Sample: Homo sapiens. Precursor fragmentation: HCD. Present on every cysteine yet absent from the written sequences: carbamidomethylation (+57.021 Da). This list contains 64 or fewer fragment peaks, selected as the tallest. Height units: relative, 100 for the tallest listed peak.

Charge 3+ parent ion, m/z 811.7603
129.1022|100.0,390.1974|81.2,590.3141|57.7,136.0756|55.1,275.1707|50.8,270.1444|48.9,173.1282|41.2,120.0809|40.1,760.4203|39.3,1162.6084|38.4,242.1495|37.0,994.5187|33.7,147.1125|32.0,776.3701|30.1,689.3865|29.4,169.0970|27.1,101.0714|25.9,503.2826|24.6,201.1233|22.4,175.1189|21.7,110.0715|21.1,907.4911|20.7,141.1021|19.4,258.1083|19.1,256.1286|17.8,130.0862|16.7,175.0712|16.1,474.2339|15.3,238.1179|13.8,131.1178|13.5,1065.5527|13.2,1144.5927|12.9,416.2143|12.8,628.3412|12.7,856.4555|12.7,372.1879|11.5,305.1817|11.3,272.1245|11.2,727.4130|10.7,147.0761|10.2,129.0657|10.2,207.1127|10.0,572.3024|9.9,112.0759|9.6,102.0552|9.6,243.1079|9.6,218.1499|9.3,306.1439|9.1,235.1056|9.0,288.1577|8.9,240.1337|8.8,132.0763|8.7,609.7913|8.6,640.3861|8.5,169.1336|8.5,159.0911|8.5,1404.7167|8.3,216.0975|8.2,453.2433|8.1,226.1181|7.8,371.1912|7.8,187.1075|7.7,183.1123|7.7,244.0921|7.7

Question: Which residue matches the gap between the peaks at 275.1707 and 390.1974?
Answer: It works out to 115.0267, which fits asparagine (N) with deamidation (residue mass 115.0269).

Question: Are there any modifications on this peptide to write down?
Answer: Yes, the following: deamidation on N21.

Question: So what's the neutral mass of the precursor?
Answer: Computed: 2432.259 Da. Method: (m/z − 1.00728) × 3.

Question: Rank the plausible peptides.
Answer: SSLQESGLKVNQPASFAVSLN(deam)GAK
Confidence: 99%

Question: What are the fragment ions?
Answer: y(1) 147.1125; y(2) 218.1499; y(3) 275.1707; y(4) 390.1974; y(5) 503.2826; y(6) 590.3141; y(7) 689.3865; y(8) 760.4203; y(9) 907.4911; y(10) 994.5187; y(11) 1065.5527; y(12) 1162.6084; y(14) 1404.7167; b(2) 175.0712; b(3) 288.1577; b(4) 416.2143; b(11)++ 572.3024; y(1)-H2O 129.1022; y(1)-NH3 130.0862; y(2)-NH3 201.1233; y(4)-H2O 372.1879; y(12)-H2O 1144.5927; b(3)-H2O 270.1444; a(2) 147.0761; int(GA) 129.0657; int(PA-CO) 141.1021; int(PA) 169.0970; int(VS) 187.1075; int(SF-CO) 207.1127; int(QP) 226.1181; int(SF) 235.1056; int(PAS-H2O) 238.1179; int(LQ) 242.1495; int(NQ) 243.1079; int(N(deam)GA) 244.0921; int(PAS) 256.1286; int(QE) 258.1083; int(ASF) 306.1439; int(LQE) 371.1912; int(PASFA) 474.2339; imm(Q) 101.0714; imm(E) 102.0552; imm(F) 120.0809

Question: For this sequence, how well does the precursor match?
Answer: The theoretical m/z is 811.7588, which gives an error of +1.8 ppm.

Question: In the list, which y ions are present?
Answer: y1, y2, y3, y4, y5, y6, y7, y8, y9, y10, y11, y12 and y14.